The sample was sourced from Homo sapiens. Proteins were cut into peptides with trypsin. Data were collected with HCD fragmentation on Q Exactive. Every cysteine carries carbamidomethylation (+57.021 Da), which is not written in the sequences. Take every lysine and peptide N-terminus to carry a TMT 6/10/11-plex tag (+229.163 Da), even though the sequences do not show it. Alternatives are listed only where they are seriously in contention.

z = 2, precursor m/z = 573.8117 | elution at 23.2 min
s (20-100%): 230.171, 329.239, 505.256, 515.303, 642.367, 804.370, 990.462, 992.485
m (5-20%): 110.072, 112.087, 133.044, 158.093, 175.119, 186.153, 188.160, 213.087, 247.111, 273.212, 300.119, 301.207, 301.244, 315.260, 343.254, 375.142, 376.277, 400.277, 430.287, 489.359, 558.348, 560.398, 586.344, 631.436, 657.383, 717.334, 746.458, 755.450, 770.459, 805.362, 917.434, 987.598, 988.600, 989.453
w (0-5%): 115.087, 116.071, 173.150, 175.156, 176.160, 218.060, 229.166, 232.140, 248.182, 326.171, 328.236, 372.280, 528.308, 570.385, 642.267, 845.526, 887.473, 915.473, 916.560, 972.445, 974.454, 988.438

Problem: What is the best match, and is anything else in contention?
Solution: ISPDLCGR 99%

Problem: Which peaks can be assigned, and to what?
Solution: 230.171 is whole tag, 642.367 is b4, 505.256 is y4, 804.370 is y7, 343.254 is b1, 315.260 is a1, 175.119 is y1, 430.287 is b2, 755.450 is b5, 717.334 is y6, 375.142 is y3-NH3, 133.044 is immonium C(cam), 158.093 is y1-NH3, 300.119 is int(SPD), 112.087 is immonium R-NH3, 232.140 is y2, 326.171 is int(PDL)
Likely interfering peptide: AVDAALK, charge 2, m/z 573.37; its peaks: 376.277 is y1, 400.277 is b2, 489.359 is y2, 515.303 is b3, 560.398 is y3, 586.344 is b4, 631.436 is y4, 746.458 is y5, 770.459 is b6, 845.526 is y6